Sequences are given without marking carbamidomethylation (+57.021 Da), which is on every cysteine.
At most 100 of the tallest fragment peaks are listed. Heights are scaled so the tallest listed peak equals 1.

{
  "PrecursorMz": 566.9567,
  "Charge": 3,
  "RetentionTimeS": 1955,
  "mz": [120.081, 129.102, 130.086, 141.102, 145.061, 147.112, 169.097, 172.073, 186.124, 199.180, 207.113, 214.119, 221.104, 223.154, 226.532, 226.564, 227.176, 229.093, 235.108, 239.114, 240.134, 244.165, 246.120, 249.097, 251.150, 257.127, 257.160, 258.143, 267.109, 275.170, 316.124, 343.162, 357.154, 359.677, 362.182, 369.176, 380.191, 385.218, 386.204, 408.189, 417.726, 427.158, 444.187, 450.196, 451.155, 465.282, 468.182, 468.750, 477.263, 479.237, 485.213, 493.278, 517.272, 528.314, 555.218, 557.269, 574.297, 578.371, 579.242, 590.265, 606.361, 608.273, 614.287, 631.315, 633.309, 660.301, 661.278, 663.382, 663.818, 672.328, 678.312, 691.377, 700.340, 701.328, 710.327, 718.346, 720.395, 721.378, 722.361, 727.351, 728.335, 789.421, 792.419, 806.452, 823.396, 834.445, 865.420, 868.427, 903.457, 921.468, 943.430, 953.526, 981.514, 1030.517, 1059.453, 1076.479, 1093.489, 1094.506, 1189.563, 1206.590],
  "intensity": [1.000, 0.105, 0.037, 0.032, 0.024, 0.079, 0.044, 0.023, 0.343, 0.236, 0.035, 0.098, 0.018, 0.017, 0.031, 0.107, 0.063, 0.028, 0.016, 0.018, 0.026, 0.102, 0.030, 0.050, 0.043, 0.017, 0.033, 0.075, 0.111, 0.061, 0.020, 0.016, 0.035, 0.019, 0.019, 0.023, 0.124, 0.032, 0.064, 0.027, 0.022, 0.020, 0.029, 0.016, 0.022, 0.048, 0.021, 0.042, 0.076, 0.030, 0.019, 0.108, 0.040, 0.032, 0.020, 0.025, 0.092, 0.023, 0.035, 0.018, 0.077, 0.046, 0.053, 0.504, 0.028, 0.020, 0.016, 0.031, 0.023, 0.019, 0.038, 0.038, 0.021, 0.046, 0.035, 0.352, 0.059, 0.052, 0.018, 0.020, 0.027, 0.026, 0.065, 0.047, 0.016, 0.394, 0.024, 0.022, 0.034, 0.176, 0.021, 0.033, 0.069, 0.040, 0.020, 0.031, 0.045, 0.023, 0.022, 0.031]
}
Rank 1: IIEHLGGNFSGGNQQK (confident)
Modifications: none; Molecular formula: C73H115N23O24; Matched intensity: 69%; Cleavages seen: 13 of 15; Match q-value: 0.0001; Source protein: ATPase component of uncharacterized ABC-type transporter (Ferpe_0005, H9U9H5)
Peak assignments: 147.112: y1, 275.170: y2, 517.272: y4, 574.297: y5, 631.315: y6, 718.346: y7, 359.677: y7^2, 865.420: y8, 1206.590: y12, 672.328: y13^2, 227.176: b2, 493.278: b4, 606.361: b5, 663.382: b6, 720.395: b7, 834.445: b8, 417.726: b8^2, 981.514: b9, 129.102: y1-H2O, 130.086: y1-NH3, 257.160: y2-H2O, 258.143: y2-NH3, 385.218: y3-H2O, 386.204: y3-NH3, 557.269: y5-NH3, 614.287: y6-NH3, 700.340: y7-H2O, 701.328: y7-NH3, 1076.479: y11-NH3, 1189.563: y12-NH3, 663.818: y13-NH3^2, 728.335: y14-NH3^2, 199.180: a2, 465.282: a4, 806.452: a8, 953.526: a9, 145.061: internal SG, 172.073: internal GN, 207.113: internal FS-CO, 223.154: internal HL-CO, 229.093: internal GGN, 235.108: internal FS, 239.114: internal EH-CO, 249.097: internal EH-H2O, 251.150: internal HL, 257.127: internal QQ, 267.109: internal EH, 316.124: internal SGGN, 357.154: internal GGNQ, 362.182: internal IEH-H2O, 380.191: internal IEH, 120.081: Imm-F

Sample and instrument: Taxonomy: Fervidobacterium pennivorans DSM 9078. Experimental condition: strain: DSM 9078; genome: CP003260. The peptides result from digestion with trypsin. MS used: Orbitrap Exploris 480.